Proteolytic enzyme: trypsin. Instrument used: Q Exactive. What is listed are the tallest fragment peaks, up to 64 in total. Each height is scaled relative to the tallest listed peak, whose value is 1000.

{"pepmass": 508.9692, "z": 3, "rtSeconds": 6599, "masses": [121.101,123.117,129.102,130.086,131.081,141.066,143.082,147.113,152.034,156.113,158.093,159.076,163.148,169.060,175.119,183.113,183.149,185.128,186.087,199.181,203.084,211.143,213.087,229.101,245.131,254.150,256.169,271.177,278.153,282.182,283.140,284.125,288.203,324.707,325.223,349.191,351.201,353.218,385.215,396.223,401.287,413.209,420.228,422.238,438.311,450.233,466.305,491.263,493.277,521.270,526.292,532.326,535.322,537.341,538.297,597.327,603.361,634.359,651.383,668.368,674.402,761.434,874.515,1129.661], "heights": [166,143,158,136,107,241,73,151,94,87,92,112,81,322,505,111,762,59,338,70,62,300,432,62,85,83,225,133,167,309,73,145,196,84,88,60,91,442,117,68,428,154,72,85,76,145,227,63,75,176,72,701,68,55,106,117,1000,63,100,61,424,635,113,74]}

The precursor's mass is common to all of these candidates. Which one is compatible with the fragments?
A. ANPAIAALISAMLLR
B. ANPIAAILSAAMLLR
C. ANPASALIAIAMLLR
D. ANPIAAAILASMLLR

B
b and y ions matched: 8 for A, 13 for B, 7 for C and 9 for D.

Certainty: very strong
Explained peaks:
131.08: SA-CO internal
141.07: SA-H2O internal
143.08: AA internal
158.09: a2
159.08: SA internal
169.06: b2-NH3
175.12: y1
183.15: PI-CO internal
185.13: IA internal
186.09: b2
203.08: AM internal
211.14: PI internal
245.13: ML internal
271.18: y2-NH3
282.18: PIA internal
283.14: b3
288.20: y2
353.22: PIAA internal
396.22: b4
401.29: y3
450.23: b5-NH3
466.31: PIAAI internal
521.27: b6-NH3
532.33: y4
538.30: b6
603.36: y5
634.36: b7-NH3
651.38: b7
674.40: y6
761.43: y7
874.52: y8